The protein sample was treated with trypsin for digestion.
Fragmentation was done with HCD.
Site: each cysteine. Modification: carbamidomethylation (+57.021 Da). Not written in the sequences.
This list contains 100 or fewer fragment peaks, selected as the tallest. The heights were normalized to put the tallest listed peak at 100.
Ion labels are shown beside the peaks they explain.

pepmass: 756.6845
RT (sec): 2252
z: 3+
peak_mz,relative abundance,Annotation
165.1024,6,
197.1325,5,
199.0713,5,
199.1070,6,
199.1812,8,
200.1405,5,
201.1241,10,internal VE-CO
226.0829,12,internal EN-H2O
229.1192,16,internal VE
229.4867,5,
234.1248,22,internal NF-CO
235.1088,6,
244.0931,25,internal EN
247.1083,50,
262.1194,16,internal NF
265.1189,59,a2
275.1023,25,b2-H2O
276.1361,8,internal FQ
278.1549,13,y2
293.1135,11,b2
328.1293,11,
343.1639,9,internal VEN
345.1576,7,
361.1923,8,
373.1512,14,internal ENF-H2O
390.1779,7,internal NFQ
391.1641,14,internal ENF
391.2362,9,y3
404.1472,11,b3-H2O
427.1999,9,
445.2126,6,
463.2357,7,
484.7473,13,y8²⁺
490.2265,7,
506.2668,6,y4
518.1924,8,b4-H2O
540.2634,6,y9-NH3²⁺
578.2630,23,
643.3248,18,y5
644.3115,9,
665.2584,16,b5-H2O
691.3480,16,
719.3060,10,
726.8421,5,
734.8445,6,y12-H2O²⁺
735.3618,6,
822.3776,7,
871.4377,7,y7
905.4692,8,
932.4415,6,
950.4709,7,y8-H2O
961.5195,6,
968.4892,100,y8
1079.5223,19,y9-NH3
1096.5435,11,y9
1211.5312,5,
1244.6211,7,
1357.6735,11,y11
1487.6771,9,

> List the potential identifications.
1) EYENFVENFQPDLHDIMK | high, 99%

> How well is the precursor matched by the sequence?
Calculated m/z: 756.6808; error: +4.9 ppm.

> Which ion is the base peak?
m/z 968.4892 is labelled y8, which refers to the last 8 residues (PDLHDIMK), charge 1+.

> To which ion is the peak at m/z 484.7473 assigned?
Peak at m/z 484.7473, assigned y8²⁺: the last 8 residues (PDLHDIMK), charge 2+.

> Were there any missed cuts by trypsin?
No.